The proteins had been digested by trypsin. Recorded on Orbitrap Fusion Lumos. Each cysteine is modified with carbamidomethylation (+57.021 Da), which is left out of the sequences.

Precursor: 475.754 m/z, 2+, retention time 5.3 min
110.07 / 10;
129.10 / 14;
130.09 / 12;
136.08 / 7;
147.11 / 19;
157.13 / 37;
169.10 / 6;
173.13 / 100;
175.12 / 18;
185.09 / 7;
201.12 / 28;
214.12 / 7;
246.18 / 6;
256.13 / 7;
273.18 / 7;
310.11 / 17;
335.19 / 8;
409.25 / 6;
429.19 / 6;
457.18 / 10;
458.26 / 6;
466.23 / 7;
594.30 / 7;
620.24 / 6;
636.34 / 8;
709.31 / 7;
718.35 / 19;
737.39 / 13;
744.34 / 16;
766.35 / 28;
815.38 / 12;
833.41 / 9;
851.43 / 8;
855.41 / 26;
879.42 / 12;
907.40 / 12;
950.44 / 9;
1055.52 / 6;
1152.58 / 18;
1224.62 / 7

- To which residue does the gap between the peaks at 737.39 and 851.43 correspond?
  The gap comes to 114.04. The residue that fits is asparagine (N), residue mass 114.04.

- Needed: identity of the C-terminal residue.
  It is lysine (K).

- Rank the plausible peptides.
  * VNTGLMTSK [confident]

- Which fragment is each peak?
  147.11 y1 | 129.10 y1-H2O | 737.39 y7 | 130.09 y1-NH3 | 833.41 y8-H2O | 851.43 y8 | 636.34 y6 | 335.19 y3 | 466.23 y4 | 214.12 b2

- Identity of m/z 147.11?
  m/z 147.11 is labelled y1, which refers to the last residue (K), charge 1+.

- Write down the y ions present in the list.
  y1, y3, y4, y6, y7 and y8.

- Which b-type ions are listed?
  b2.

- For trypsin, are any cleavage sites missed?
  No site was missed.